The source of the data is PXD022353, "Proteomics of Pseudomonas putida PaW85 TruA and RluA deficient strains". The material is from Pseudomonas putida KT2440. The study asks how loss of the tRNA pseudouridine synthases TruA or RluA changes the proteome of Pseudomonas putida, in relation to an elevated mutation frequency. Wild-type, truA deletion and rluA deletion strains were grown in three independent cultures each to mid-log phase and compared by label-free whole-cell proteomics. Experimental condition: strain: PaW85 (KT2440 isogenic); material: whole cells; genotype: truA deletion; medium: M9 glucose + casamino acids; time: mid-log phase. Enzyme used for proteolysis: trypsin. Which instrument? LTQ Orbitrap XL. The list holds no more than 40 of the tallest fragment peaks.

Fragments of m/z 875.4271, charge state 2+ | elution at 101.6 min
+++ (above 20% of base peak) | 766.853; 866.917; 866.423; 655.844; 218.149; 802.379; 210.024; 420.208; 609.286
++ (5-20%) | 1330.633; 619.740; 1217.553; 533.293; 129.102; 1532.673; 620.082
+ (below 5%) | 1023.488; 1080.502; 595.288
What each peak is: y2 at 218.15, y4 at 420.21, y5 at 533.29, y12²⁺ at 655.84, b10 at 1023.49, b11 at 1080.50, b12 at 1217.55, b12²⁺ at 609.29, b13 at 1330.63, b15²⁺ at 766.85, b16²⁺ at 802.38, y1-H2O at 129.10, prec-H2O²⁺ at 866.42, prec-NH3²⁺ at 866.92
Rank 1: [-17.0265]-QAAADANRELGHLSDAK
Probability correct: 90%
Other contenders: none close
Elemental formula: C72H116N24O27
Calculated mass: 1748.8442 Da
Error: -2.6 ppm
Bond coverage: 7 of 16
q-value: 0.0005
Species: Pseudomonas putida